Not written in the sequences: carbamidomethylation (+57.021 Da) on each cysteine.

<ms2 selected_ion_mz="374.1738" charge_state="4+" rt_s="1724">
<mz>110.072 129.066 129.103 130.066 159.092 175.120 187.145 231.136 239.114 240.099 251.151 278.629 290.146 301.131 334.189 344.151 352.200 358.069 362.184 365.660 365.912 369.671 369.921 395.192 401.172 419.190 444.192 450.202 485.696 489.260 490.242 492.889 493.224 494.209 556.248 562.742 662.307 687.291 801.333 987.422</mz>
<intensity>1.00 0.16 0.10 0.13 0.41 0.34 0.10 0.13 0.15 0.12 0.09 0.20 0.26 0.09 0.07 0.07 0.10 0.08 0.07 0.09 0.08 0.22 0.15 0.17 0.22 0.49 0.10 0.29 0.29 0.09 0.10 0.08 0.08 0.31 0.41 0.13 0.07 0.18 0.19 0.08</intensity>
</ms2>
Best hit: QQLHWNMHEDR
Confidence: 99%
Modifications: none
Monoisotopic mass: 1492.6630 Da
Precursor error: +2.1 ppm
Backbone bonds with an ion: 8 of 10
From protein: E3 ubiquitin-protein ligase SHPRH (SHPRH, Q149N8)
Observed mass: 1492.666 Da
Residues whose order the peaks leave open: Q1-L3
Marked peaks: 110.072 [imm H], 159.092 [imm W], 175.120 [y1], 239.114 [b2-H2O], 240.099 [b2-NH3], 251.151 [LH internal], 278.629 [y4^2+], 290.146 [y2], 301.131 [WN internal], 344.151 [y5^2+], 352.200 [b3-H2O], 369.671 [precursor-H2O^4+], 369.921 [precursor-NH3^4+], 395.192 [b6-H2O^2+], 401.172 [y6^2+], 419.190 [y3], 485.696 [y7-NH3^2+], 489.260 [b4-H2O], 490.242 [b4-NH3], 494.209 [y7^2+], 556.248 [y4], 562.742 [y8^2+], 687.291 [y5], 801.333 [y6], 987.422 [y7]

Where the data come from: Species: Homo sapiens. Digestion: trypsin. Dissociation method: HCD.